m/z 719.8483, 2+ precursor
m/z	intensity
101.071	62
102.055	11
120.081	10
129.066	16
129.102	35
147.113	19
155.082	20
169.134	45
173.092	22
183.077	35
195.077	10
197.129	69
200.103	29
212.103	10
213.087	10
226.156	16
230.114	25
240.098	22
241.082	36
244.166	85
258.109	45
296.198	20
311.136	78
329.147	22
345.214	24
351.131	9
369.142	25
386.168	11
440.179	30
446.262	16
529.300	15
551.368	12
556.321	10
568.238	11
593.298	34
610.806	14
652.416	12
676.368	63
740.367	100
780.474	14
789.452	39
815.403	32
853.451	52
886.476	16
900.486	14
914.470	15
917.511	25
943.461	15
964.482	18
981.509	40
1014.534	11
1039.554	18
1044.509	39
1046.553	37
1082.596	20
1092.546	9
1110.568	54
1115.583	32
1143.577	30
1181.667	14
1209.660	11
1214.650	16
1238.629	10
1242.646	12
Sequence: EAQEQIFM(+15.99)TTPK
ID confidence: very strong
Explained intensity: 61% | Residues the ladder does not order: E1-Q3
Peak labels:
y1 147.113
y2 244.166
y3 345.214
y4 446.262
y5 593.298
y6 740.367
y7 853.451
y8 981.509
b3 329.147
y1-H2O 129.102
y2-H2O 226.156
y5-CH4SO 529.300
y6-CH4SO 676.368
y7-CH4SO 789.452
y8-CH4SO 917.511
y8-NH3 964.482
y9-CH4SO 1046.553
y9-H2O 1092.546
y10-H2O++ 610.806
b2-H2O 183.077
b3-H2O 311.136
b4-H2O 440.179
b5-H2O 568.238
a1 102.055
a2 173.092
internal-AQ 200.103
internal-QE-CO 230.114
internal-QE-H2O 240.098
internal-QE 258.109
internal-QEQ 386.168
Imm-Q 101.071
Imm-F 120.081

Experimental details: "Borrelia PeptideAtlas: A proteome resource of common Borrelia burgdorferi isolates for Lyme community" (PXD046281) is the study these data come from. This one is from Borreliella burgdorferi. Experimental condition: run type: fraction series; strain: B31-5A4; extract: total proteome, high pH reversed-phase fractionation; fraction: fraction 12.